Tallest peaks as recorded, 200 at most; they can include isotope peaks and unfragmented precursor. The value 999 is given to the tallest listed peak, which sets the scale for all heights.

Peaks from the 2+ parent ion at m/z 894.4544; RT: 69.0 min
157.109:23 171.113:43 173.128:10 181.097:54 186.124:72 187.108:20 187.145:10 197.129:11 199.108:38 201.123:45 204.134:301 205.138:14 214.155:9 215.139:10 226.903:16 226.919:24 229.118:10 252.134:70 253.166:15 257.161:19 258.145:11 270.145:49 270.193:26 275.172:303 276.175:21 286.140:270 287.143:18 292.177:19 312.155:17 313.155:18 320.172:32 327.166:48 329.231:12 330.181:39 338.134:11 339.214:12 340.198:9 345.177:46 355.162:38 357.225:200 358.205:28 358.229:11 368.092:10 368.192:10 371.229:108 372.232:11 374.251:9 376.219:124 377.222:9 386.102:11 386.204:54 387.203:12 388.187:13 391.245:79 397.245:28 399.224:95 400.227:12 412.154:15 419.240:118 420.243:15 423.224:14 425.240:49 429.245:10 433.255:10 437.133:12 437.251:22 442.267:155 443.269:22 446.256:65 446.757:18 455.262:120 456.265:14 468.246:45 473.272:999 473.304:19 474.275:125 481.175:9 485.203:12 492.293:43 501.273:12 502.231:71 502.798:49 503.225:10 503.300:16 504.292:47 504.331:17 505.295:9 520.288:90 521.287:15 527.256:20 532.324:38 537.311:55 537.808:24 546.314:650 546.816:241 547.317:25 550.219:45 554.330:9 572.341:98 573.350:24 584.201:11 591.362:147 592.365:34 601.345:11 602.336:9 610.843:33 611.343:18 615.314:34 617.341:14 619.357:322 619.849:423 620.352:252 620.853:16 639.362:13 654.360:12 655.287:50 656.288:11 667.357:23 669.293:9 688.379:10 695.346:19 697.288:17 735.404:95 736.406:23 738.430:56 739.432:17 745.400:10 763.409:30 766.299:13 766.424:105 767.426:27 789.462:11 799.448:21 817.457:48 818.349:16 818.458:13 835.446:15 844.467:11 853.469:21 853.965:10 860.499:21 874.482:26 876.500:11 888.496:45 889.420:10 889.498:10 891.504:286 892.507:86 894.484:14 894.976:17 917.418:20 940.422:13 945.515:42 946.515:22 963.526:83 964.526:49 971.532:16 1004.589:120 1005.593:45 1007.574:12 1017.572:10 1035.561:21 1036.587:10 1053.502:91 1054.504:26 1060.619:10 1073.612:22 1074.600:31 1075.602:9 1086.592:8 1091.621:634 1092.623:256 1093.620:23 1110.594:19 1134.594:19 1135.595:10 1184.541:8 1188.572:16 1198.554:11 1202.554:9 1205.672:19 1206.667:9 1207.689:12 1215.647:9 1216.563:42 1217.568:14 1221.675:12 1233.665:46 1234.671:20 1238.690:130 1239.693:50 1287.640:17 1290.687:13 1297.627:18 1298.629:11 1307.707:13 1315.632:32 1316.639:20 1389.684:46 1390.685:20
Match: LGDIC(triox)FSLRYVPTAGK (fairly high)
PTMs: trioxidation on C5 | Chemical formula: C79H126N20O25S | Calculated monoisotopic mass: 1786.8924 Da | Mass error: +1.0 ppm | Matched intensity: 74% | Bond coverage: 13 of 15 | Precursor neutral mass: 1786.894 Da | Stretches of unproven order: L1-G2, G15-K16
Labelled peaks: 171.11 -> b2, 173.13 -> int SL-CO, 181.10 -> int PT-H2O, 186.12 -> y2-H2O, 187.11 -> y2-NH3, 197.13 -> int VP, 199.11 -> int PT, 201.12 -> int SL, 204.13 -> y2, 205.14 -> y2 13C, 229.12 -> int DI, 252.13 -> int PTA-H2O, 257.16 -> y3-H2O, 258.15 -> a3, 270.15 -> int PTA, 270.19 -> int LR, 275.17 -> y3, 276.18 -> y3 13C, 286.14 -> b3, 287.14 -> b3 13C, 292.18 -> int RY-CO, 320.17 -> int RY, 327.17 -> int PTAG, 339.21 -> int SLR-H2O, 357.23 -> int SLR, 358.21 -> y4-H2O, 358.23 -> int SLR 13C, 368.09 -> int C(triox)FS-H2O, 371.23 -> a4, 372.23 -> a4 13C, 376.22 -> y4, 377.22 -> y4 13C, 386.10 -> int C(triox)FS, 399.22 -> b4, 400.23 -> b4 13C, 412.15 -> int IC(triox)F, 419.24 -> int RYV, 420.24 -> int RYV 13C, 433.26 -> int LRY, 437.13 -> int GDIC(triox), 437.25 -> y8-H2O 2+, 446.26 -> y8 2+, 446.76 -> y8 2+ 13C, 455.26 -> y5-H2O, 456.27 -> y5-H2O 13C, 473.27 -> y5, 474.28 -> y5 13C, 502.80 -> y9 2+, 503.30 -> y9 2+ 13C, 504.29 -> int FSLR, 505.30 -> int FSLR 13C, 520.29 -> int SLRY, 521.29 -> int SLRY 13C, 527.26 -> b9 2+, 532.32 -> int LRYV, 537.31 -> y10-H2O 2+, 537.81 -> y10-H2O 2+ 13C, 546.31 -> y10 2+, 546.82 -> y10 2+ 13C, 547.32 -> y10 2+ 13C2, 550.22 -> b5, 554.33 -> y6-H2O, 572.34 -> y6, 610.84 -> y11-H2O 2+, 611.34 -> y11-H2O 2+ 13C, 619.85 -> y11 2+, 620.35 -> y11 2+ 13C, 620.85 -> y11 2+ 13C2, 669.29 -> a6, 695.35 -> y12 2+, 697.29 -> b6, 735.40 -> y7, 736.41 -> y7 13C, 874.48 -> y8-NH3, 891.50 -> y8, 892.51 -> y8 13C, 1004.59 -> y9, 1005.59 -> y9 13C, 1053.50 -> b9, 1054.50 -> b9 13C, 1073.61 -> y10-H2O, 1074.60 -> y10-NH3, 1075.60 -> y10-NH3 13C, 1091.62 -> y10, 1092.62 -> y10 13C, 1093.62 -> y10 13C2, 1188.57 -> a10, 1198.55 -> b10-H2O, 1216.56 -> b10, 1217.57 -> b10 13C, 1238.69 -> y11, 1239.69 -> y11 13C, 1287.64 -> a11, 1297.63 -> b11-H2O, 1298.63 -> b11-H2O 13C, 1315.63 -> b11, 1316.64 -> b11 13C, 1389.68 -> y12, 1390.69 -> y12 13C

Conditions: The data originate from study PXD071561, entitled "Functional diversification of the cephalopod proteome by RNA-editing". Species: Doryteuthis pealeii. Cleavage enzyme: trypsin. Recorded with HCD fragmentation (instrument: Orbitrap Exploris 480).